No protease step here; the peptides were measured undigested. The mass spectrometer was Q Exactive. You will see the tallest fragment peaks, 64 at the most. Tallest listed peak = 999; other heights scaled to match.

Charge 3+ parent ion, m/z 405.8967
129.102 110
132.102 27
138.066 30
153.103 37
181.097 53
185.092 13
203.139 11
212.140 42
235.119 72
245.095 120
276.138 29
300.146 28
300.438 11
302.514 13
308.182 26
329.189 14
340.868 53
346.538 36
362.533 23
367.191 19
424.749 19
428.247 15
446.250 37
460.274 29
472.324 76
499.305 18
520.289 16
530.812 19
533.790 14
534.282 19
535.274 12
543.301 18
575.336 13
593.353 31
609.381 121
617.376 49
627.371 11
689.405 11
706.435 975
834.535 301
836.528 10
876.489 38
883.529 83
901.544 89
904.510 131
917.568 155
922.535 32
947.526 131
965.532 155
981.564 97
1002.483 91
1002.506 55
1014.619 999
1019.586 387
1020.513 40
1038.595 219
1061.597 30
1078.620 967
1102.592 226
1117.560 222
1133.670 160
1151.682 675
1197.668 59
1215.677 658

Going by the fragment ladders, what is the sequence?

The 3+ precursor at m/z 405.8967 corresponds to a neutral mass of 1214.668 Da.

y fragments, read from the C-terminus, starting with one water and one proton (19.018):
y1 132.102: +113.084 = L/I
y2 203.139: +71.037 = A
y4 472.324: +269.185 = perhaps L/I + R (order unknown)
y5 609.381: +137.057 = H
y6 706.435: +97.054 = P
y7 834.535: +128.100 = K
y8 981.564: +147.029 = M(+15.99)
y9 1078.620: +97.056 = P
Gap between the last y ion and the whole peptide (MH+): 137.06 = H

That gives HPM[Oxidation]KPH[269.185]AL; these steps do not settle the rest. I and L are not distinguished.

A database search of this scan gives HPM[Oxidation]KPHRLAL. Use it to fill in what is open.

- RL: calculated 269.185, observed 269.185
Whole peptide: calculated 1214.671 Da, measured 1214.668.

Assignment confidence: high
Interpreted peaks:
mz,ion
1014.62,y9-CH4SO
706.44,y6
1078.62,y9
1215.68,parent
834.54,y7
917.57,y8-CH4SO
609.38,y5
981.56,y8
472.32,y4
235.12,b2
446.25,b4-CH4SO
1061.60,y9-NH3
132.10,y1
534.28,b9-NH3(2+)
543.30,b5-CH4SO
533.79,b9-H2O(2+)
689.41,y6-NH3
203.14,y2